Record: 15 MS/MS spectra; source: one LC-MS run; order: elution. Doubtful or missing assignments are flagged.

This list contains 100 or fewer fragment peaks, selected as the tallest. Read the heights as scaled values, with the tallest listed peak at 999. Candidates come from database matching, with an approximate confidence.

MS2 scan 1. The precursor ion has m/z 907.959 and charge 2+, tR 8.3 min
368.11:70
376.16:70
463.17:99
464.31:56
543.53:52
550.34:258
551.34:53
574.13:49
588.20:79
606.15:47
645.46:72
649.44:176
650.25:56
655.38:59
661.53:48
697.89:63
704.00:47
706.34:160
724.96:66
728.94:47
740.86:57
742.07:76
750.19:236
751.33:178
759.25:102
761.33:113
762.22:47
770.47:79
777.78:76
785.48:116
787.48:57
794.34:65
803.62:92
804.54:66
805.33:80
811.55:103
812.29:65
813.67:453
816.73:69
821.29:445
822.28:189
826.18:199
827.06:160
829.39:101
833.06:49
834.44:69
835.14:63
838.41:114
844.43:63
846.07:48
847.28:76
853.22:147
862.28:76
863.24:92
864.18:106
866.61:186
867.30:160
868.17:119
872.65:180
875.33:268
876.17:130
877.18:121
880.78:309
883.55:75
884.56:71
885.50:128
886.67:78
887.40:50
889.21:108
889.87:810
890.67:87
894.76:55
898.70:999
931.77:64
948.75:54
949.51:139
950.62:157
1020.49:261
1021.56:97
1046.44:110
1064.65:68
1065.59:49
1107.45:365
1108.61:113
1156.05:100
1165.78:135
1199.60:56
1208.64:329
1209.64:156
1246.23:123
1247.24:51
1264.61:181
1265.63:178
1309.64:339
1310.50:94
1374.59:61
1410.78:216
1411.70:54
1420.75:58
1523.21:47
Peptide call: STSQTTTSAKATVSSTQK with an M+1 precursor, 90%
Formula: C72H128N22O32; Explained intensity: 46%
Peak assignments:
  463.17 y4
  550.34 y5
  551.34 y5 isotope
  588.20 b6-H2O
  606.15 b6
  649.44 y6
  650.25 y6 isotope
  655.38 y13^2+
  750.19 y7
  794.34 b8
  813.67 y16^2+
  821.29 y8
  822.28 y8 isotope
  847.28 b9-H2O
  864.18 y17^2+
  898.70 p-H2O^2+
  949.51 y9
  1020.49 y10
  1021.56 y10 isotope
  1046.44 b11-H2O
  1064.65 b11
  1065.59 b11 isotope
  1107.45 y11
  1108.61 y11 isotope
  1208.64 y12
  1209.64 y12 isotope
  1264.61 b13
  1265.63 b13 isotope
  1309.64 y13
  1310.50 y13 isotope
  1410.78 y14
  1411.70 y14 isotope
  1420.75 b15-H2O

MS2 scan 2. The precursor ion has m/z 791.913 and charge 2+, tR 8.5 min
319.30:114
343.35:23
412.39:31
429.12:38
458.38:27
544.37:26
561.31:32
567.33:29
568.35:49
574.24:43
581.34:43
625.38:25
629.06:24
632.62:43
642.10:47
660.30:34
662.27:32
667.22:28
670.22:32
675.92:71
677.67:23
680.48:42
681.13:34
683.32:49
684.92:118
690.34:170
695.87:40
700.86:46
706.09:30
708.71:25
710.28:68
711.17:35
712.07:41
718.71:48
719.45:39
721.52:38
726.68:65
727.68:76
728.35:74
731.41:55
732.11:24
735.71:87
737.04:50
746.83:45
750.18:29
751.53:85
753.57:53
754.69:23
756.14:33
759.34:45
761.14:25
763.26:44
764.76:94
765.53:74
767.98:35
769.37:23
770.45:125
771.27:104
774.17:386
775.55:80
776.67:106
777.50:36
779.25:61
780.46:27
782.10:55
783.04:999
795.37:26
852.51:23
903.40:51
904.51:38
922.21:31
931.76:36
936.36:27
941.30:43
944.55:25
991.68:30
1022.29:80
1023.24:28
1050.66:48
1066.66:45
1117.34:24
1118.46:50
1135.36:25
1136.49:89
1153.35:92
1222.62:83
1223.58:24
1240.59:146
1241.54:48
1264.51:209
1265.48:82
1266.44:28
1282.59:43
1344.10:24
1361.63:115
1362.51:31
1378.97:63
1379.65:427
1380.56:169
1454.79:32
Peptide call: ITKSSYDQVNKN(deam)GK, 99%
Formula: C67H111N19O25; Explained intensity: 48%
Peak assignments:
  319.30 y3
  561.31 y5
  660.30 y6
  662.27 b6-H2O
  684.92 y12^2+
  690.34 b12^2+
  735.71 y13^2+
  770.45 y7-H2O
  783.04 p-H2O^2+
  795.37 b7
  903.40 y8
  904.51 y8 isotope
  1118.46 b10-H2O
  1136.49 b10
  1153.35 y10
  1222.62 y11-H2O
  1240.59 y11
  1241.54 y11 isotope
  1264.51 b11
  1265.48 b11 isotope
  1361.63 b12-H2O
  1379.65 b12
  1380.56 b12 isotope

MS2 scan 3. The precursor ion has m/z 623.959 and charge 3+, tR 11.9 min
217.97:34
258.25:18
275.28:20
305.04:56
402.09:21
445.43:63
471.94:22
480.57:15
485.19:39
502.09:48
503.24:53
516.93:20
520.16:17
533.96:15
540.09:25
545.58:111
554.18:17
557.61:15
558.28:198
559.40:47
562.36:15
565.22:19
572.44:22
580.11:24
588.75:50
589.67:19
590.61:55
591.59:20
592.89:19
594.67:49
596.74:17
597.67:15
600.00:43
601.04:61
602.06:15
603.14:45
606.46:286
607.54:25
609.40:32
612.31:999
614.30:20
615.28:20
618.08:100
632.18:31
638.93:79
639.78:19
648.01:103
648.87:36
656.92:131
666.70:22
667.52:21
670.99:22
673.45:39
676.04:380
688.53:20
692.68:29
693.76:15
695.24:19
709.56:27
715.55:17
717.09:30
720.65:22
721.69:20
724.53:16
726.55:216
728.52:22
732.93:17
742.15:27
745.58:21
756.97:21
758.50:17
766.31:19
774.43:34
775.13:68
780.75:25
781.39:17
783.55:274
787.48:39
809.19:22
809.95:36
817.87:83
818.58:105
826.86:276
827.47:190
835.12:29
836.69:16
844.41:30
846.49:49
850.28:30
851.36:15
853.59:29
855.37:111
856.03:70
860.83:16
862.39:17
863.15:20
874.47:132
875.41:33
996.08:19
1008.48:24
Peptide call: C(cam)GSNTSSSSKSNDLGLQK, 99%
Formula: C72H124N24O32S; Explained intensity: 40%; Termini: one end was not made by the enzyme
Peak assignments:
  217.97 b2
  275.28 y2
  305.04 b3
  402.09 b4-NH3
  545.58 y10^2+
  558.28 y5
  559.40 y5 isotope
  588.75 y11^2+
  618.08 p-H2O^3+
  648.01 b13-H2O^2+
  656.92 b13^2+
  673.45 y6
  676.04 y13^2+
  726.55 y14^2+
  783.55 y15^2+
  787.48 y7
  817.87 y16-H2O^2+
  826.86 y16^2+
  855.37 y17^2+
  874.47 y8
  875.41 y8 isotope

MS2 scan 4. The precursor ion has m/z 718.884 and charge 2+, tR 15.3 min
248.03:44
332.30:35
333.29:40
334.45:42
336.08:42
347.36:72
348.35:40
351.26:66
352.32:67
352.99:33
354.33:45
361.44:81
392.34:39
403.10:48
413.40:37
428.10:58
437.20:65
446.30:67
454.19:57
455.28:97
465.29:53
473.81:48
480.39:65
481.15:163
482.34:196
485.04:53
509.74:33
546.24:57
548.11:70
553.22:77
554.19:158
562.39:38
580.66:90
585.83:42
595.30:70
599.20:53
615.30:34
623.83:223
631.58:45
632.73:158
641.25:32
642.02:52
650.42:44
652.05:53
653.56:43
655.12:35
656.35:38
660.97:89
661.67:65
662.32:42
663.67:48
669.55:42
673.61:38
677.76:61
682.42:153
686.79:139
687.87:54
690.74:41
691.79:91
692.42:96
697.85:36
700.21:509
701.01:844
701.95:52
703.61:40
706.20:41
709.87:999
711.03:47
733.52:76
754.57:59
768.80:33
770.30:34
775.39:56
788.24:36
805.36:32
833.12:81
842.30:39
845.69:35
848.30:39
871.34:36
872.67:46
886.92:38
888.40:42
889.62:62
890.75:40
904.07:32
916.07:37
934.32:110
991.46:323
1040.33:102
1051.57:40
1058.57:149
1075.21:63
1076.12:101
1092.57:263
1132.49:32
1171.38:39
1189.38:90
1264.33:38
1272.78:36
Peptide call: ATTATGNSTTAVLTK, 99%
Formula: C59H105N17O24; Explained intensity: 30%; Termini: one end was not made by the enzyme
Peak assignments:
  248.03 y2
  361.44 y3
  428.10 b5-H2O
  599.20 b7-H2O
  615.30 y6-NH3
  623.83 y13-H2O^2+
  632.73 y13^2+
  709.87 p-H2O^2+
  788.24 b9-NH3
  805.36 b9
  888.40 b10-H2O
  934.32 y9
  991.46 y10
  1058.57 b12-H2O
  1092.57 y11
  1189.38 b13

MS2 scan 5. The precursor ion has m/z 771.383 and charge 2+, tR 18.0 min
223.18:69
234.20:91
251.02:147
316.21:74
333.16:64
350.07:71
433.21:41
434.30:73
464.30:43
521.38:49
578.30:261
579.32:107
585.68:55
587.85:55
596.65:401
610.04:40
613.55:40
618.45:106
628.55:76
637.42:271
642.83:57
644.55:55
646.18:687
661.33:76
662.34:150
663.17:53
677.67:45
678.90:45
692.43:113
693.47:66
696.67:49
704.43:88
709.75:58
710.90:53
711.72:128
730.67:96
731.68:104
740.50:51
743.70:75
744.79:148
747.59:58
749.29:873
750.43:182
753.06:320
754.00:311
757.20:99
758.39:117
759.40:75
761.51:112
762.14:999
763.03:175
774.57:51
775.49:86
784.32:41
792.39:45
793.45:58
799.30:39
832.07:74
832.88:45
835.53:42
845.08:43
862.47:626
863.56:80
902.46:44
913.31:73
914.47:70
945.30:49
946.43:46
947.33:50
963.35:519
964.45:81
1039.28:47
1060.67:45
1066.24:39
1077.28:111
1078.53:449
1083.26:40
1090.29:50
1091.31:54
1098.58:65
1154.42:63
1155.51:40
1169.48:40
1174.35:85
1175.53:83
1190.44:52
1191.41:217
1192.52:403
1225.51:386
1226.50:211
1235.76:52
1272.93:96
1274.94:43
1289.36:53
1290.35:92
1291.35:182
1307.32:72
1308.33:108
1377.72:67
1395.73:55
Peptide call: SYVNN(deam)TLGNGSTVSK, 95%
Formula: C64H104N18O26; Explained intensity: 55%
Peak assignments:
  223.18 a2
  234.20 y2
  251.02 b2
  316.21 y3-NH3
  333.16 y3
  350.07 b3
  434.30 y4
  464.30 b4
  521.38 y5
  578.30 y6
  596.65 y12^2+
  637.42 y13-H2O^2+
  646.18 y13^2+
  662.34 b6-H2O
  692.43 y7
  693.47 y7 isotope
  749.29 y8
  750.43 y8 isotope
  762.14 p-H2O^2+
  793.45 b7
  862.47 y9
  863.56 y9 isotope
  947.33 b9-NH3
  963.35 y10
  1078.53 y11
  1091.31 b11-NH3
  1191.41 b12-H2O
  1192.52 y12
  1395.73 b14

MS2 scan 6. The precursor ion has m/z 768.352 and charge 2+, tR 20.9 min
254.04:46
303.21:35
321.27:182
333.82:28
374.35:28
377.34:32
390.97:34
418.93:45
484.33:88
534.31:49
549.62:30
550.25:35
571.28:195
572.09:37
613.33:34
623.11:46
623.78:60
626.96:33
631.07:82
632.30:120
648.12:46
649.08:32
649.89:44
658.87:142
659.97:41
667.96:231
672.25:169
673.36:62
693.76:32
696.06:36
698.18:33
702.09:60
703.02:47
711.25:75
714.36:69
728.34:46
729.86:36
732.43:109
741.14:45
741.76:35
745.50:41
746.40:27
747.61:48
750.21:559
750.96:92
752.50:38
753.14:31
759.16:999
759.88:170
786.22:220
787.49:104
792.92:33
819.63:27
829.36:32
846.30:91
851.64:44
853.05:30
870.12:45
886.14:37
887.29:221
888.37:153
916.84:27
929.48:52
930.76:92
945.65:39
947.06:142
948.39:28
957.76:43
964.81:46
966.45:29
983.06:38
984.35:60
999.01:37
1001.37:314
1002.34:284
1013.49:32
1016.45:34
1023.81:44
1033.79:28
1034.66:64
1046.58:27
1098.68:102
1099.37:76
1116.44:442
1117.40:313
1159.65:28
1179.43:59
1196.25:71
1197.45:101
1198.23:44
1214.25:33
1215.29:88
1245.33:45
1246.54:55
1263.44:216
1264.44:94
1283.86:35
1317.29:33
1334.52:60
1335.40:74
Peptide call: LSAFDNTNTSYSSK with an M+1 precursor, 85%; else other, 15%
Formula: C65H99N17O26; Explained intensity: 53%
Peak assignments:
  254.04 b3-H2O
  321.27 y3
  484.33 y4
  534.31 b5
  571.28 y5
  572.09 y5 isotope
  631.07 b6-NH3
  632.30 y11^2+
  658.87 y12-H2O^2+
  667.96 y12^2+
  672.25 y6
  673.36 y6 isotope
  759.16 p-H2O^2+
  786.22 y7
  846.30 b8-NH3
  887.29 y8
  888.37 y8 isotope
  984.35 y9-NH3
  1001.37 y9
  1099.37 y10-NH3
  1116.44 y10
  1117.40 y10 isotope
  1197.45 b11-NH3
  1246.54 y11-NH3
  1263.44 y11
  1264.44 y11 isotope
  1334.52 y12

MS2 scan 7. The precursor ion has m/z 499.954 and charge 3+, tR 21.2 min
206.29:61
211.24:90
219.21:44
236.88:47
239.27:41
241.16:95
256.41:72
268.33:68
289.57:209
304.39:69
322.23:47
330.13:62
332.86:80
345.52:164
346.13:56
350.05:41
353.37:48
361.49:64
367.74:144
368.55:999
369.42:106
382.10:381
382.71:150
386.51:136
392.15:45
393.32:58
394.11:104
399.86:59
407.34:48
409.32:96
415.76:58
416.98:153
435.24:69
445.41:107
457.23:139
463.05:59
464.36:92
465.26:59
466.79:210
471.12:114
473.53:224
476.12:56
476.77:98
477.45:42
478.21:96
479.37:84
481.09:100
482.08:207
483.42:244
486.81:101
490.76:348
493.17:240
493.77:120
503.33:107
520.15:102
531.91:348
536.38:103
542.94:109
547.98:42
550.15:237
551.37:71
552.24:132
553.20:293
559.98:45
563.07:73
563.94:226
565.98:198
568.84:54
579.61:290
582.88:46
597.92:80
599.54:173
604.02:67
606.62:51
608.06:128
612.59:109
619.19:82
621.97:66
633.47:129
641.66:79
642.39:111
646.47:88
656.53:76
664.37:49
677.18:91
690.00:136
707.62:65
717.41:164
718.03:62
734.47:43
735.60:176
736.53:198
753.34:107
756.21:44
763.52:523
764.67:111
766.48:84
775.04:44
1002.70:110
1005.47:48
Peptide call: AGKVHLEPIGVYSK, 98%
Formula: C69H112N18O19; Explained intensity: 26%; Termini: one end was not made by the enzyme
Peak assignments:
  368.55 b7^2+
  382.10 y7^2+
  416.98 b8^2+
  473.53 b9^2+
  478.21 y4-H2O
  503.33 y9^2+
  553.20 y5
  735.60 b7
  763.52 y7
  764.67 y7 isotope
  1002.70 b10
  1005.47 y9

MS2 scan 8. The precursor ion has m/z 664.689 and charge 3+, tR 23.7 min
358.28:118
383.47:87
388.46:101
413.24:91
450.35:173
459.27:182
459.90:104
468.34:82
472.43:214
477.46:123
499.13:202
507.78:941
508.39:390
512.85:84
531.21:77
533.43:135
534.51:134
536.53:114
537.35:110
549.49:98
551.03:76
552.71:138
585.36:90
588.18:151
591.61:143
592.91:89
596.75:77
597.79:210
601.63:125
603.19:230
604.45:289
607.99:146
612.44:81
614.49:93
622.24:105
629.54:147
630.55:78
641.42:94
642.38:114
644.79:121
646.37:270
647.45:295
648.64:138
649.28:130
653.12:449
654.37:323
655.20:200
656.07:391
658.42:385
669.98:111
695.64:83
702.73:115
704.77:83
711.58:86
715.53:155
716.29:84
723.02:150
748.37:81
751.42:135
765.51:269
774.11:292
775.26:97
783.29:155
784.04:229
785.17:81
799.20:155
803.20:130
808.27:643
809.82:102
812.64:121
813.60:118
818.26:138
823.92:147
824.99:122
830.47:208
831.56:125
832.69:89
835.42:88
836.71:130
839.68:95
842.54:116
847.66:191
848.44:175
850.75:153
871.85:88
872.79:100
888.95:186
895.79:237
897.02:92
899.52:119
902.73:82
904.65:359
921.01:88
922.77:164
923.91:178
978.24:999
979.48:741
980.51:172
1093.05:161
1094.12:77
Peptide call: AINKSAKADN(deam)GLGSFELQK, 98%
Formula: C86H142N24O30; Explained intensity: 20%
Peak assignments:
  507.78 b10^2+
  658.42 p-H2O^3+
  783.29 y15^2+
  808.27 y7
  904.65 y17^2+
  978.24 y9

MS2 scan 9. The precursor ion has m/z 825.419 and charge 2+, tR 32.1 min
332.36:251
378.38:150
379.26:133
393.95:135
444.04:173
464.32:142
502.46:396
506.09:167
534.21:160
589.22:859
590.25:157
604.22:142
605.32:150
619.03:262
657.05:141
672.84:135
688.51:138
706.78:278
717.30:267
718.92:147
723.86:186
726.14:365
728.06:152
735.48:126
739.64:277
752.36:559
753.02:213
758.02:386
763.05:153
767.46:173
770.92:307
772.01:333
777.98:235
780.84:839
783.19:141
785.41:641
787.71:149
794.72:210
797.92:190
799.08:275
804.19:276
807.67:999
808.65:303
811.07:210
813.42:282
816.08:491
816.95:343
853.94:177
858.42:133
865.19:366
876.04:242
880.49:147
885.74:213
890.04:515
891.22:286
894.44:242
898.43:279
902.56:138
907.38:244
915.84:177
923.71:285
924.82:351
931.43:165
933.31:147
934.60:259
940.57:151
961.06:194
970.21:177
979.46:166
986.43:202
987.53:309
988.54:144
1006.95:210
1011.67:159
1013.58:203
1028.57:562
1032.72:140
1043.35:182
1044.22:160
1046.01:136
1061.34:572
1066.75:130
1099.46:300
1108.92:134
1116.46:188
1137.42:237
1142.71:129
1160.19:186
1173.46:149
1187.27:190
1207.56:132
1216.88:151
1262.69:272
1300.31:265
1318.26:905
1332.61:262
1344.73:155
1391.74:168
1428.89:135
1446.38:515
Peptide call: TASQYAYLYSGIKNA, 99%
Formula: C75H112N18O24; Explained intensity: 28%; Termini: one end was not made by the enzyme
Peak assignments:
  502.46 y5
  534.21 b5-NH3
  589.22 y6
  590.25 y6 isotope
  604.22 b6-H2O
  752.36 y7
  780.84 b14^2+
  785.41 b7
  816.08 p-H2O^2+
  865.19 y8
  898.43 b8
  1028.57 y9
  1043.35 b9-H2O
  1061.34 b9
  1099.46 y10
  1262.69 y11
  1446.38 b13

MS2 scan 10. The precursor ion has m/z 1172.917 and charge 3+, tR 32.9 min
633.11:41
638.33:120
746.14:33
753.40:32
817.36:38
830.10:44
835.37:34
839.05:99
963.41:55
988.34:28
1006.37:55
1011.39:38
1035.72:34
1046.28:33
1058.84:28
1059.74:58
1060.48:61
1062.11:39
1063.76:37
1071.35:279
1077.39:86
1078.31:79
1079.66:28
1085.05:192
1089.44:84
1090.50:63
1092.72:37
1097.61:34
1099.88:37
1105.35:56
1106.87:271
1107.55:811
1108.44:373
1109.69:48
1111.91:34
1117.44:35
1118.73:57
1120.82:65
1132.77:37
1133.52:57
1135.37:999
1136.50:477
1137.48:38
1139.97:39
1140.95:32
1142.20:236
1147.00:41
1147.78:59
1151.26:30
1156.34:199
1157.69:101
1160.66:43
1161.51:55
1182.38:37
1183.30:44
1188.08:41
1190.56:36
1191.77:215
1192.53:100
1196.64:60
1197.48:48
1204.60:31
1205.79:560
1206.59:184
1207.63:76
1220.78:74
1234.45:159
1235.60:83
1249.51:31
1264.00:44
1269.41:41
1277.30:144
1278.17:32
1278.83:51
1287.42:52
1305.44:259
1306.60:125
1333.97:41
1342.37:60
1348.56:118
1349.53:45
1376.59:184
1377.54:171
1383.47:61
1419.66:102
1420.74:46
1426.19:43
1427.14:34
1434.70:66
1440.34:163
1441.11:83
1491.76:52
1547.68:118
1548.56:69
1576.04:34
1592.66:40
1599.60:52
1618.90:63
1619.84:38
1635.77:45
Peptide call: GYVSEDLAKNPTTGKDFTTDAAVPS(fo)AVDYNLTK, 40%; else GYVSEDLAKNPTTGKDFTT(fo)DAAVPSAVDYNLTK, 15%; else GYVSEDLAKNPTTGKDFT(fo)TDAAVPSAVDYNLTK, 5%; else other, 40%
The site of the modification is ambiguous.
Peak assignments (first sequence):
  638.33 y5 or b12^2+
  753.40 y6
  839.05 b16^2+
  963.41 b9
  1071.35 y20^2+ or b20^2+
  1077.39 b10
  1106.87 b21^2+
  1117.44 y10-H2O
  1135.37 y10
  1136.50 y10 isotope
  1142.20 b22^2+
  1156.34 b11-H2O
  1191.77 b23^2+
  1234.45 y11
  1235.60 y11 isotope
  1277.30 y24^2+
  1305.44 y12
  1306.60 y12 isotope
  1348.56 a13
  1376.59 y13 or b13
  1440.34 b28^2+
  1592.66 y15

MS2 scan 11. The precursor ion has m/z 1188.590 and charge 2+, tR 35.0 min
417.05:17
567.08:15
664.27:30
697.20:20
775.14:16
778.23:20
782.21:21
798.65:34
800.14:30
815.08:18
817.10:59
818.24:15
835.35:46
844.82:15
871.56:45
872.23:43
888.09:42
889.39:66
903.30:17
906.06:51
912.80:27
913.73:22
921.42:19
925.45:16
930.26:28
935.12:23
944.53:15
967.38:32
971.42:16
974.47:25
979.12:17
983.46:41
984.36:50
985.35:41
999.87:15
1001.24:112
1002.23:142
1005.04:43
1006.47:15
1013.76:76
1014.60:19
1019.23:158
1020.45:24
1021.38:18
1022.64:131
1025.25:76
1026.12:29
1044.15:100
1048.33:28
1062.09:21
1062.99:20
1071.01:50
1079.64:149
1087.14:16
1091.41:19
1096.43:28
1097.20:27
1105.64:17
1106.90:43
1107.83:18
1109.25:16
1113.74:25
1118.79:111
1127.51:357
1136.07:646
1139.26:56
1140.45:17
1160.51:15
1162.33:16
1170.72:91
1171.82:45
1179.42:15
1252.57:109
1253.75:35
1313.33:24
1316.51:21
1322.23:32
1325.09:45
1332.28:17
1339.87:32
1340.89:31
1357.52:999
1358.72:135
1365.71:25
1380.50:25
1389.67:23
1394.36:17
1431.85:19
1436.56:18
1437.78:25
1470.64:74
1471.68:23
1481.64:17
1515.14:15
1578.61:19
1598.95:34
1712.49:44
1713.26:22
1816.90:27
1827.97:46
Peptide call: IASYNDNGAIPSEFVTHQVNIS, 99%
Formula: C104H158N28O36; Explained intensity: 51%; Termini: one end was not made by the enzyme
Peak assignments:
  664.27 b6
  697.20 y6
  817.10 b8-H2O
  835.35 b8
  889.39 b9-NH3
  1001.24 b10-H2O
  1002.23 b10-NH3
  1019.23 b10
  1022.64 b19^2+
  1044.15 y19-H2O^2+ or y9
  1079.64 b20^2+
  1096.43 y20^2+
  1136.07 b21^2+
  1357.52 y12
  1358.72 y12 isotope
  1470.64 y13
  1471.68 y13 isotope
  1816.90 b17

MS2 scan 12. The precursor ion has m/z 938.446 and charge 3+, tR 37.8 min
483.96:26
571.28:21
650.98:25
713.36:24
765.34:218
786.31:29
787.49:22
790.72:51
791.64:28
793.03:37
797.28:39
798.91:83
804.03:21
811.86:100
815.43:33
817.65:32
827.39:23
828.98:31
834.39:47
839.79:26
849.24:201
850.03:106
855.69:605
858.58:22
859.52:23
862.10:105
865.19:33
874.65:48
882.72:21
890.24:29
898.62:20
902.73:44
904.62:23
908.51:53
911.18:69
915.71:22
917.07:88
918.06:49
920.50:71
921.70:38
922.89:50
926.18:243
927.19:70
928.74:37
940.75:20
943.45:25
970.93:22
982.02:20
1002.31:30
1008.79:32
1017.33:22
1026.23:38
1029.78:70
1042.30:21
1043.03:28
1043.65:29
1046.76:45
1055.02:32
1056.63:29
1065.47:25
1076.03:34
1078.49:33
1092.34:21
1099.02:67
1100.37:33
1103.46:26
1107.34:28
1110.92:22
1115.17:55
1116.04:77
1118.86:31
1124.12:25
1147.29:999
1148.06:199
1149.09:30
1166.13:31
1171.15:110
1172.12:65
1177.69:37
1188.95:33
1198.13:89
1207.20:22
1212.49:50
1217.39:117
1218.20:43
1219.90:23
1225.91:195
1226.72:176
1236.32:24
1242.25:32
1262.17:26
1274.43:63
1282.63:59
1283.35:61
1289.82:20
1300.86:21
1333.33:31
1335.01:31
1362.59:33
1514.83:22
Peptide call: TFIGTPYEQM(ox)DC(cam)SAFTQ(deam)AAFAKVGR, 40%; else other, 60%
Peak assignments:
  855.69 y23^3+
  1147.29 y20^2+
  1198.13 y21^2+
  1514.83 y14

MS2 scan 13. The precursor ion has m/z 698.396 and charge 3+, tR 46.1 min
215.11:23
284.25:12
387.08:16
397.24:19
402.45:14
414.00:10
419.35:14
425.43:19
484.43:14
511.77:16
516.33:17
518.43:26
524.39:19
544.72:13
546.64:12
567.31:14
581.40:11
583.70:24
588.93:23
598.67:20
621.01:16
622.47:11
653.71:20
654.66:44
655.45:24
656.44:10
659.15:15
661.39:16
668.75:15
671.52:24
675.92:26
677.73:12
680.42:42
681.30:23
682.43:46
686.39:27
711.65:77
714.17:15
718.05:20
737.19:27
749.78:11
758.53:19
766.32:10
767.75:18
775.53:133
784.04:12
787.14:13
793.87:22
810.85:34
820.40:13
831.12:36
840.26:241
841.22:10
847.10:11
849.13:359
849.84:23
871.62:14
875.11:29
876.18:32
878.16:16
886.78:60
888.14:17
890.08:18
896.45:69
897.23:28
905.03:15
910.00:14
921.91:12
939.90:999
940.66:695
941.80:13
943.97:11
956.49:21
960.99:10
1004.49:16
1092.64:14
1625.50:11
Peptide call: TISIEQLTN(deam)GVVSKVYNVK, 95%
Formula: C93H157N23O31; Explained intensity: 41%
Peak assignments:
  215.11 b2
  518.43 y9^2+
  711.65 y13^2+
  775.53 y14^2+
  831.12 y15-H2O^2+
  840.26 y15^2+
  896.45 y16^2+
  939.90 y17^2+

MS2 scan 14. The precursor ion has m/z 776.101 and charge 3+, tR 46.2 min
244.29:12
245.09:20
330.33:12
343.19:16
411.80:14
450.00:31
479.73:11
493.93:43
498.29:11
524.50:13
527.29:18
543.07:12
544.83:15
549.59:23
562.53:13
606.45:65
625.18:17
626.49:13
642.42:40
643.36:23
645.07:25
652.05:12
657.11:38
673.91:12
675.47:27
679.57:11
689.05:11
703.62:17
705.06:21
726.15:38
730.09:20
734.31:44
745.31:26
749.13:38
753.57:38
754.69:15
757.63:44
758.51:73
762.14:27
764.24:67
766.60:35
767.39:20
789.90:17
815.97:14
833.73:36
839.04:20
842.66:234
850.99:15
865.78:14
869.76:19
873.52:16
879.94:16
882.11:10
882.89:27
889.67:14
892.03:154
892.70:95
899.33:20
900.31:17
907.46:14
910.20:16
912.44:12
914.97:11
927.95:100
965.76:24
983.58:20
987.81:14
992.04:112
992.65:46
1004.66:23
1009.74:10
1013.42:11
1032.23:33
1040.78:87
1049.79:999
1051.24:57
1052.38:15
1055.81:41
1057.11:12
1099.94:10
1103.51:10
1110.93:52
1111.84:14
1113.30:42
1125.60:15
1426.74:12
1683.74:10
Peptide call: NLDEAVEELTLISGQKPLVTR with an M+1 precursor, 98%
Formula: C101H173N27O35; Explained intensity: 51%
Peak assignments:
  450.00 y8^2+
  606.45 y11^2+
  642.42 b6
  657.11 y12^2+
  842.66 y15^2+
  892.03 y16^2+
  927.95 y17^2+
  992.04 y18^2+
  1040.78 y19-H2O^2+
  1049.79 y19^2+

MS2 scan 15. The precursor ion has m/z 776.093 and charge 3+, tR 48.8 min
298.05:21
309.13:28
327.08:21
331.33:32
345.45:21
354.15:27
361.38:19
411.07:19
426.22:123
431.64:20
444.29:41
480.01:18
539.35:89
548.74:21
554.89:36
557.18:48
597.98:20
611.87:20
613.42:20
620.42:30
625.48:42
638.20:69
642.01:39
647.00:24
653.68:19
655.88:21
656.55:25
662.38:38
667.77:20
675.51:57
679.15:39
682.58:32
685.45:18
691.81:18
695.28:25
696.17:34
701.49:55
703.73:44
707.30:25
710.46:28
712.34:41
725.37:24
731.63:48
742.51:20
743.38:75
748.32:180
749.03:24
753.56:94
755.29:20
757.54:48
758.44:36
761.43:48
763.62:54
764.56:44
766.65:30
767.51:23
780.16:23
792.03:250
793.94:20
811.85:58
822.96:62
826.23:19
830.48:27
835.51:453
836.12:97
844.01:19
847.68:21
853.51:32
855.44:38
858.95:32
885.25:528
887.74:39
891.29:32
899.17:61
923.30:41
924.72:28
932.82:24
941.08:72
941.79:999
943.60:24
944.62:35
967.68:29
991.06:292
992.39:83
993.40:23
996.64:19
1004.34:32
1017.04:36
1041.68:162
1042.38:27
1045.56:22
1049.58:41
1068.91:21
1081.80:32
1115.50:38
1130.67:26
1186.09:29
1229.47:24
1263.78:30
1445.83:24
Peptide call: DGATVLVSSNVADYGRVLTLFK with an M+1 precursor, 90%
Formula: C104H169N27O33; Explained intensity: 53%
Peak assignments:
  426.22 b5-H2O
  444.29 b5
  539.35 b6-H2O
  642.01 y11^2+
  743.38 b8
  748.32 y13^2+
  792.03 y14^2+
  830.48 b9
  835.51 y15^2+
  885.25 y16^2+
  941.79 y17^2+
  991.06 y18^2+
  1041.68 y19^2+
  1229.47 b13

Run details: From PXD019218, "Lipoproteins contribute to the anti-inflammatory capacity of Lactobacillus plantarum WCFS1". The sample derives from Lactiplantibacillus plantarum WCFS1. Culture supernatant proteins TCA-precipitated, SDS-PAGE, five gel slices per sample, in-gel trypsin digestion, C18 cleanup, nanoLC (EASY-nLC) on LTQ Orbitrap XL, label-free quantitation. Sample conditions: strain: WCFS1; material: culture supernatant proteins; medium: chemically defined medium; extract: TCA precipitation, SDS-PAGE gel slices; genotype: lgt deletion mutant; fraction: gel slice 5. enzyme=trypsin. Peptide fragmentation: CID. Low-resolution MS/MS; allow 0.5 m/z on fragment masses.